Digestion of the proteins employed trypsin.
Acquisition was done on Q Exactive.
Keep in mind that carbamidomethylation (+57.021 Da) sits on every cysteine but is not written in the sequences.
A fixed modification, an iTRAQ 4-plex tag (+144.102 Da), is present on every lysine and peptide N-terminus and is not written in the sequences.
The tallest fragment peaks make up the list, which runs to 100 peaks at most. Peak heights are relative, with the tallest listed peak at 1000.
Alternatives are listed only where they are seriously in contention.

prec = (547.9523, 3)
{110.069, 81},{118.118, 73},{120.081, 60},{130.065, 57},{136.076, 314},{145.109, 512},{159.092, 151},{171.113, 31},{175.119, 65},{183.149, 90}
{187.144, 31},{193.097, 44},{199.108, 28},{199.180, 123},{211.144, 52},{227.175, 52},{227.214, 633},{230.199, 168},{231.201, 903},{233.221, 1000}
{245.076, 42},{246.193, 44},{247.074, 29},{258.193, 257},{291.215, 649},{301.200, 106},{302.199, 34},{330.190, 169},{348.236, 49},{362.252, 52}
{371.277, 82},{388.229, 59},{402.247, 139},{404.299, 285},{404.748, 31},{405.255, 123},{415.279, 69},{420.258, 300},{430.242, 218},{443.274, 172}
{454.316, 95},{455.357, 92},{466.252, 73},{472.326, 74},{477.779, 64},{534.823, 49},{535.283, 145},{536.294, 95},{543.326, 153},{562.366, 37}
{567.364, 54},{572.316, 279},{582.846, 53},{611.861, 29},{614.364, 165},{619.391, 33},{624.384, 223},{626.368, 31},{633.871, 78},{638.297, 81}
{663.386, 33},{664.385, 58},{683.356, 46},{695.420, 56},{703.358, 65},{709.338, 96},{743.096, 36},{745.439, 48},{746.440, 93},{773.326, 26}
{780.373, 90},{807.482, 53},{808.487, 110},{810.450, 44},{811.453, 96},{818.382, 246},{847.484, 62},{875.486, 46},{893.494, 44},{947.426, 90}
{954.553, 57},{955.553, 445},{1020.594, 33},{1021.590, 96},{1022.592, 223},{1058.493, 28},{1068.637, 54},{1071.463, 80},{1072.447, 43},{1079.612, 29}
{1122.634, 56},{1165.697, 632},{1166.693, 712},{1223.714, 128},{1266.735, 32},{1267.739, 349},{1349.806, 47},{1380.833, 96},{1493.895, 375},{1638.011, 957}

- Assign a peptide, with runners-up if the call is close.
  1. GQLEMDEAGYLK, probability 99%

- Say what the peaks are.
  136.076 (imm Y), 145.109 (tag ion), 291.215 (y1), 330.190 (b2), 404.299 (y2), 415.279 (a3), 443.274 (b3), 567.364 (y3), 572.316 (b4), 624.384 (y4), 695.420 (y5), 703.358 (b5), 818.382 (b6), 947.426 (b7)

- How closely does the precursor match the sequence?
  Theory gives m/z 547.9514; the error is then +1.7 ppm.

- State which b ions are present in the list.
  b2, b3, b4, b5, b6 and b7.

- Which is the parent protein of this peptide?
  Thioredoxin reductase (trxB, A0A1D3HW00), residues 251 to 262.

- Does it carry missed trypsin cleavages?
  The peptide contains none.